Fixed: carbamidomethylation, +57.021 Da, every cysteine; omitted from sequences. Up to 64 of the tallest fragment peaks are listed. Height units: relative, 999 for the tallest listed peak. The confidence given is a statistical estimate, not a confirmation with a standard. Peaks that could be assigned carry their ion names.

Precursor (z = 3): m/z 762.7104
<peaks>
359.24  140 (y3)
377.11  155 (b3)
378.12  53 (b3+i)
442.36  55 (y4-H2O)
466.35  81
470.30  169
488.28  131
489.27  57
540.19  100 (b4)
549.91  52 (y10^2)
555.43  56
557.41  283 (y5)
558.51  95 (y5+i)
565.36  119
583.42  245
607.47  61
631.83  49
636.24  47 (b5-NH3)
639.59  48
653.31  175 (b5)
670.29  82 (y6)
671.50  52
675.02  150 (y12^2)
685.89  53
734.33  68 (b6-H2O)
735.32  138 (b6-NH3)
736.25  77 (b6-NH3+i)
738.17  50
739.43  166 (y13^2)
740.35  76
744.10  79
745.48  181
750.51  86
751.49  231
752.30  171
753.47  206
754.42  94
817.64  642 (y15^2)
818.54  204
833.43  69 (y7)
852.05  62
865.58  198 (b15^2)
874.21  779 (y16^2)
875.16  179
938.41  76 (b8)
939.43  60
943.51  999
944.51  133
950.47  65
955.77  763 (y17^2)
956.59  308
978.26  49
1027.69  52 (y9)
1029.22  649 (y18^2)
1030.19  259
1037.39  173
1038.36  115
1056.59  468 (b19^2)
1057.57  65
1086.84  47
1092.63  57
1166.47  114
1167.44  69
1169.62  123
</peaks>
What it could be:
1) NDFYLVGESYAGHYIPTLAR 99%
Mods: none; Elemental formula: C106H152N26O31; Calculated mass: 2285.1117 Da; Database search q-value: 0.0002; From protein: Carboxypeptidase (KP509_18G008000, A0A8T2SRQ9); Species: Ceratopteris richardii

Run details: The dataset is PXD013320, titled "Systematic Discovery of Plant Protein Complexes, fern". The analysed material came from Ceratopteris richardii. Native protein complexes of fern (Ceratopteris richardii) frond extract were separated by size exclusion chromatography to profile co-fractionating proteins. Runs are consecutive fractions of a single separation, with no treatment comparison. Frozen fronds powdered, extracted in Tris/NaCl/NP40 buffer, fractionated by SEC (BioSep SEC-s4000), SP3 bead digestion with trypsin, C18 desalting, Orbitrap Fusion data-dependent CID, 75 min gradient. Sample conditions: run type: fraction series; material: frond extract; extract: native extract, size exclusion chromatography. The protease here was trypsin. For these measurements the instrument was Orbitrap Fusion. Expect fragment mass errors of up to 0.5 m/z.